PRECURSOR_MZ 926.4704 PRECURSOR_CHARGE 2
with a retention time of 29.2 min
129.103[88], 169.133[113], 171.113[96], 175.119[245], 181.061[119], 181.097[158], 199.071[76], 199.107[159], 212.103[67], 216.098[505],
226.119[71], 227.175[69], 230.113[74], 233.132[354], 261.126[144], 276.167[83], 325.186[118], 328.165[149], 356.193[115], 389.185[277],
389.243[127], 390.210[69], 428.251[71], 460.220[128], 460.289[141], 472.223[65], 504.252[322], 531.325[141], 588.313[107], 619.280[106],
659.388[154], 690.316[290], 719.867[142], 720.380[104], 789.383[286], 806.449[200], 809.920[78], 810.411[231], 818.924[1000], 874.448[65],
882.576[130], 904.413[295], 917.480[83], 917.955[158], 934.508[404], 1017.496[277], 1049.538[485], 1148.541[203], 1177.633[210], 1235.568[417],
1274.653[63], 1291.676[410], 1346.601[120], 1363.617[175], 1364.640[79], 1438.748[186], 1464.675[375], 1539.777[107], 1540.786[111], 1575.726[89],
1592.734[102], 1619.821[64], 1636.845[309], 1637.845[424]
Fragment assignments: y1 +R (175.119), y2 +T (276.167), y4 +AL (460.289), y5 +A (531.325), y6 +Q (659.388), y7 +F (806.449), y8 +Q (934.508), y9 +D (1049.538), y10 +K (1177.633), y11 +N (1291.676), y12 +F (1438.748), y14 +PT (1636.845), y14^2 (818.924), b2 +SQ (216.098), y11-NH3 (1274.653), y14-NH3 (1619.821), y14-H2O^2 (809.920), y14-NH3^2 (810.411), y15-NH3^2 (874.448), b2-NH3 (199.071), prec-NH3^2 (917.955), internal PT-CO (171.113), internal PT-H2O (181.097), internal PT (199.107), internal QP (226.119), internal PTFN (460.220), internal PTFNK (588.313), y14 isotope (1637.845)
Matches:
  SQPTFNKDQFQAALTR: very strong, 99%
Modifications: none; Precursor mass error: -0.7 ppm; Intensity explained: 52%; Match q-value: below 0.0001; Observed mass: 1850.926 Da; Order not fixed by the main ion series: S1-Q2, P3-T4, A13-L14
Probable co-eluting peptide: M(+15.99)IQTQSMLDVADNSGAR, 2+, precursor 926.93. Ions: b2 (261.126), b3 (389.185), y4 (390.210), y5 (504.252), y6 (619.280), y7 (690.316), y8 (789.383), y9 (904.413), y10 (1017.496), y11 (1148.541), y12 (1235.568), y14 (1464.675), y15 (1592.734)

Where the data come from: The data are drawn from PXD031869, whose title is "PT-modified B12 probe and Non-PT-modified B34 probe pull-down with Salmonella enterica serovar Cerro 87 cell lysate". Organism(s): Salmonella enterica subsp. enterica serovar Cerro. Sample details: strain: Cerro 87; material: cell lysate pull-down; medium: LB; treatment: PT-modified DNA probe B12 pull-down. Enzyme: trypsin. Instrument of acquisition: Q Exactive.